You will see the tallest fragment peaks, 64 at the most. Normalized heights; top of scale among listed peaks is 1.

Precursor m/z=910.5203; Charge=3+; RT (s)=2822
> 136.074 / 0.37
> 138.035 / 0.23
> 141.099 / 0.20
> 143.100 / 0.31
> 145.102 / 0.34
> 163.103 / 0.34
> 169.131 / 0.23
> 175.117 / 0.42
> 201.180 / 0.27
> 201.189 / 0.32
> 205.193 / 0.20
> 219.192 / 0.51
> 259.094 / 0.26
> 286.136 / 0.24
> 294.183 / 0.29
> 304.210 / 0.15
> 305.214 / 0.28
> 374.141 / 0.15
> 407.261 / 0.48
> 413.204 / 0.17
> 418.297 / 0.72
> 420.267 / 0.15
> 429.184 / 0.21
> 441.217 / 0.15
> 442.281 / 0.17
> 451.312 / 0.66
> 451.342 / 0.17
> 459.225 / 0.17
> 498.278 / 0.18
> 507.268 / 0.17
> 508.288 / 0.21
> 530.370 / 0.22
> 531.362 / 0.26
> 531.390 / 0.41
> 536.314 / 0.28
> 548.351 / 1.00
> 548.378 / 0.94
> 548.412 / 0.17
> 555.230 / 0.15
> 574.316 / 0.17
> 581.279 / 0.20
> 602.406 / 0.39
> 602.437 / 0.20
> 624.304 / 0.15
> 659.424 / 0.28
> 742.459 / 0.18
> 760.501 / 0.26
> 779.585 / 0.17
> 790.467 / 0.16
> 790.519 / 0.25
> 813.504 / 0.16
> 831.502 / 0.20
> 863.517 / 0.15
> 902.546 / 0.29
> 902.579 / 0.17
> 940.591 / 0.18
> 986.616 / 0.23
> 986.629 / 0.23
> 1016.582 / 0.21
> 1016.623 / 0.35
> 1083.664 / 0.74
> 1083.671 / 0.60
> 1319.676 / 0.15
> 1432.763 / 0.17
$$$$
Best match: [+304.2054]-IIAGTAANMGIDVDPPVLEPK[+304.2054] (0.99)
Modified residues: an iTRAQ 8-plex tag on the N-terminus and an iTRAQ 8-plex tag on K21
Calculated mass: 2728.5295 Da
Explained intensity: 29%
Bond coverage: 10 of 20
Residues the ladder does not order: A3-T5, M9-D12, V13-D14, P16-E19
Peak labels: y2 = 548.38, b1 = 418.30, y1 = 451.31, y7 = 1083.67, b2 = 531.39, b8 = 1016.62, internal-PPV = 294.18, b7 = 902.55, intact tag = 305.21, b5 = 760.50, y6 = 986.62, b12 = 1432.76, b6-H2O = 813.50

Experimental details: The sample material stems from Arachis hypogaea. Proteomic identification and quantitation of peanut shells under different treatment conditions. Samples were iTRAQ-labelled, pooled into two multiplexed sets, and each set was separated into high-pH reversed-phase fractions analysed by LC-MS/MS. Recorded for this sample: run type: fraction series; material: shell; extract: high-pH reversed-phase peptide fraction; itraq channels: mixed treatment conditions. The protein sample was treated with trypsin for digestion. The spectra were recorded on TripleTOF 5600.